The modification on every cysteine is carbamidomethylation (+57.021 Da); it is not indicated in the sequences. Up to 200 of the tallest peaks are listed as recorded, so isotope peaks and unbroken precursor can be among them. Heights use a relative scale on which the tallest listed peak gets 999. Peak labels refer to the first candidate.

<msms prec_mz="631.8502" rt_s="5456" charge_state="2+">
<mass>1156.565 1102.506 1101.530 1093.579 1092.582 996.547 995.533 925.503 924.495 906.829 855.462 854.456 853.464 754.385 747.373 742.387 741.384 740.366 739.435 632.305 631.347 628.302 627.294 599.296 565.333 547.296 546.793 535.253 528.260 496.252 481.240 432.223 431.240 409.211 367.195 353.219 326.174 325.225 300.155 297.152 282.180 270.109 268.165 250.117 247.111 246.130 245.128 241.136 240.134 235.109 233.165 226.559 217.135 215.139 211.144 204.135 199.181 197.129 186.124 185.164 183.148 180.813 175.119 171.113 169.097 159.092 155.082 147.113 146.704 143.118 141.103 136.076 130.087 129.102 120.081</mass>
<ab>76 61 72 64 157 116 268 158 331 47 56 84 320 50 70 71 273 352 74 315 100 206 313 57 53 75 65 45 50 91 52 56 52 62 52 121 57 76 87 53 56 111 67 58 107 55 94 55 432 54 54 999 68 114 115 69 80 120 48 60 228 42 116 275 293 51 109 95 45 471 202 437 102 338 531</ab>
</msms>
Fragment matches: y_1 (175.119), y_4 (496.252), y_5 (627.294), y_6 (740.366), y_7 (853.464), y_8 (924.495), y_9 (995.533), y_10 (1092.582), y_10++ (546.793), b_2 (171.113), b_3 (268.165), a_2 (143.118), int. PAA (240.134), int. LPA (282.180), int. LPAA (353.219), imm(F) (120.081), int. PAA iso1 (241.136), y_10++ iso1 (547.296), y_5 iso1 (628.302), y_8 iso1 (925.503), y_10 iso1 (1093.579)
ID: GLPAALIMSSFR
Confidence: confident, 99%
Mods: none
Monoisotopic mass: 1261.6853 Da
Error: +0.4 ppm
Explained intensity: 42%
Taxon: Fervidobacterium pennivorans
Neutral mass: 1261.686 Da
Order taken from the database: G1-L2, S9-F11

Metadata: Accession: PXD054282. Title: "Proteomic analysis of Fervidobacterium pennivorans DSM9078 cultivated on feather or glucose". Species of origin: Fervidobacterium pennivorans DSM 9078. Conditions of this sample: strain: DSM 9078; genome: CP003260. The digestion used trypsin. MS instrument: Orbitrap Exploris 480.